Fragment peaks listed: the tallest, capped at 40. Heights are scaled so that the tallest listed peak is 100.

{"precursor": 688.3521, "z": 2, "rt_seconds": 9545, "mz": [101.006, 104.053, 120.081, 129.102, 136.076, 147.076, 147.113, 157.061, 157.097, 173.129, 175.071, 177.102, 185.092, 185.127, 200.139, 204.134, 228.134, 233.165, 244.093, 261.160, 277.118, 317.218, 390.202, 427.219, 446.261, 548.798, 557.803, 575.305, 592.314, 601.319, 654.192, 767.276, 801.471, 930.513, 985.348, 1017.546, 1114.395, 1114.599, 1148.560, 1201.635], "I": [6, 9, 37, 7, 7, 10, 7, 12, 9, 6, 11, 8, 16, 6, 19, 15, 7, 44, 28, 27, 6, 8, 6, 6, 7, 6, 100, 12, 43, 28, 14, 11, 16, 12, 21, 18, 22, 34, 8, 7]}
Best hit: SSSPSEILQ[+0.9840]ELGK (confident, 99%)
Monoisotopic mass: 1374.6878 Da
Bonds covered: 10 of 12
Protein's organism: Homo sapiens
Precursor neutral mass: 1374.690 Da
Annotated peaks:
y10++	557.80
y11-H2O++	592.31
y10	1114.60
y11++	601.32
b3-H2O	244.09
y9	1017.55
int SP	185.09
y7	801.47
y2	204.13
b2-H2O	157.06
y8	930.51
y5	575.31
b2	175.07
a2	147.08
int SP-CO	157.10
y3	317.22
y11	1201.64
y4	446.26
y1-H2O	129.10
y1	147.11
y10-H2O++	548.80
int PSEI	427.22

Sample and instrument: This sample is of Homo sapiens origin. The sample: material: cells; strain: 143B.TK- and its rho0 derivative (mixed); method: SILAC labelling, Q Exactive; silac mix: rho0 cells versus parental 143B.TK- cells. Fragmentation was carried out by HCD.